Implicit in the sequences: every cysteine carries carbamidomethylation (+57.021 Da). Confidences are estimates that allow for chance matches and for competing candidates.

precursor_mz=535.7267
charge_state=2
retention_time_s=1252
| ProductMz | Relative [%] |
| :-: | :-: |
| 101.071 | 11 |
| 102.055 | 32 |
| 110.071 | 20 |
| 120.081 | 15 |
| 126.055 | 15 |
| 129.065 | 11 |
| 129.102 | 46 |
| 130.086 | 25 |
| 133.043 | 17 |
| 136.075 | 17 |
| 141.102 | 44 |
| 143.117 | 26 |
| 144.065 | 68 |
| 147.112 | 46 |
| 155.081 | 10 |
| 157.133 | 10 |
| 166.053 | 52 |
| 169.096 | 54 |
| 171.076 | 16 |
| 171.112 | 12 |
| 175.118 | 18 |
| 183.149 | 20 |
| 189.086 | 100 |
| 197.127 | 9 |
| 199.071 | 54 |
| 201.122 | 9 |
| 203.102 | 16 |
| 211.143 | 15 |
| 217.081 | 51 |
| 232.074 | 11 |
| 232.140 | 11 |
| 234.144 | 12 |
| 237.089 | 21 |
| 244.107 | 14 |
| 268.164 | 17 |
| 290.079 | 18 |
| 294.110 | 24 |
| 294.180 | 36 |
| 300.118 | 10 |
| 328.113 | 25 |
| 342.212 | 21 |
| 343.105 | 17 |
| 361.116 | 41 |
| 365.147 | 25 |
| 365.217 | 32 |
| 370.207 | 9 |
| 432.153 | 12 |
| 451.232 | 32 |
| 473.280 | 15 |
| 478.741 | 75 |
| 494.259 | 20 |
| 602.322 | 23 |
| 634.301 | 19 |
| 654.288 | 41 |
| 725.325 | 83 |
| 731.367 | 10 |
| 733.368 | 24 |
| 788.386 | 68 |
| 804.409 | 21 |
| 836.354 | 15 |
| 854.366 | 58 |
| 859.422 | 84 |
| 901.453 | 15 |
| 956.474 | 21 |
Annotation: y1 +K = 147.112; y2 +F = 294.180; y3 +A = 365.217; y4 +E = 494.259; y5 +C = 654.288; y6 +A = 725.325; y7 +E = 854.366; b2 +DT = 217.081; y1-H2O = 129.102; y1-NH3 = 130.086; y7-H2O = 836.354; b2-H2O = 199.071; b3-H2O = 328.113; a2 = 189.086; int(EAC-H2O) = 343.105; int(EAC) = 361.116; int(ACEA) = 432.153; immonium E = 102.055; immonium F = 120.081; immonium C(cam) = 133.043
Match: DTEACEAFK
ID confidence: 99%
Precursor error: +0.2 ppm | Matched intensity: 42% | Bond coverage: 7 of 8 | Protein match: Guanylate cyclase (LOC116296150, A0A6P8HXB2) | Residues: 289-297 | Order not shown by the fragments: D1-T2

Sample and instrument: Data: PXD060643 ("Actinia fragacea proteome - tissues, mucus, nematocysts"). This sample is of Actinia fragacea origin. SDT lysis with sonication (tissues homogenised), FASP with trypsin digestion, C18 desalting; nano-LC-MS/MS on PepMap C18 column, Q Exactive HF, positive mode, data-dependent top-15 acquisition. Conditions of this sample: extract: SDT buffer protein extract, trypsin digest. Proteolysis: trypsin. Acquired on Q Exactive HF.